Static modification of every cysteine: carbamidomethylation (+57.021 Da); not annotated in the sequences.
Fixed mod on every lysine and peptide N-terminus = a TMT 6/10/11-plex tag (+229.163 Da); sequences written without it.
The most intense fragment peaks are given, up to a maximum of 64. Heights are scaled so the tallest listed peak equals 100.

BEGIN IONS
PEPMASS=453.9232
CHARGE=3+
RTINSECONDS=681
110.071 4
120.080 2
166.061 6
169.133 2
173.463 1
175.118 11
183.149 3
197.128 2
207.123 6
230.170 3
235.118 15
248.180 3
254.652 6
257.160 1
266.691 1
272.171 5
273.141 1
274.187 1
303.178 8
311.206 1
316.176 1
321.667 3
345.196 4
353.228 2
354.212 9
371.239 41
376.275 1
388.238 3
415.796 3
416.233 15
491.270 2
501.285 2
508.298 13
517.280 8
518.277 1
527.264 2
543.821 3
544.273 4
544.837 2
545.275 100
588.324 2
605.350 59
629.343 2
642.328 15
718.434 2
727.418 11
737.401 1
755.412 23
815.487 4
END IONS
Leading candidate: DAEPLPHPVR
Probability: 99%
Modified residues: only the fixed ones
Elemental formula: C58[13C]4H99N16[15N]O17
Calculated monoisotopic mass: 1358.7509 Da
Precursor error: -2.3 ppm
Explained intensity: 89%
Bond coverage: 9 of 9
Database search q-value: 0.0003
Protein match: Uncharacterized protein (CTHT_0070380, G0SHK7)
Protein positions: 316-325
Protein's organism: Chaetomium thermophilum
Assigned peaks: {"immonium H": 110.071, "int(PV-CO)": 169.133, "y1": 175.118, "int(PV)": 197.128, "int(PH-CO)": 207.123, "intact tag": 230.170, "int(PH)": 235.118, "y4^2": 254.652, "y2-NH3": 257.160, "y2": 274.187, "y5^2": 303.178, "b1": 345.196, "y3-H2O": 353.228, "y3-NH3": 354.212, "y3": 371.239, "a2": 388.238, "b2": 416.233, "y4-NH3": 491.270, "y4": 508.298, "a3": 517.280, "b3-H2O": 527.264, "b3": 545.275, "y5-NH3": 588.324, "y5": 605.350, "b4": 642.328, "y6": 718.434, "a5": 727.418, "b5-H2O": 737.401, "b5": 755.412, "y7": 815.487}

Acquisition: This one is from Thermochaetoides thermophila. Conditions of this sample: strain: CGMCC 3.17990; material: mycelium; medium: CCM medium; time: 3 days growth; temperature: 30, 50 and 55 °C mixed in one TMT set; fraction: 8. Cleavage enzyme: trypsin. The fragmentation method was HCD, and the measurements were made on Q Exactive Plus.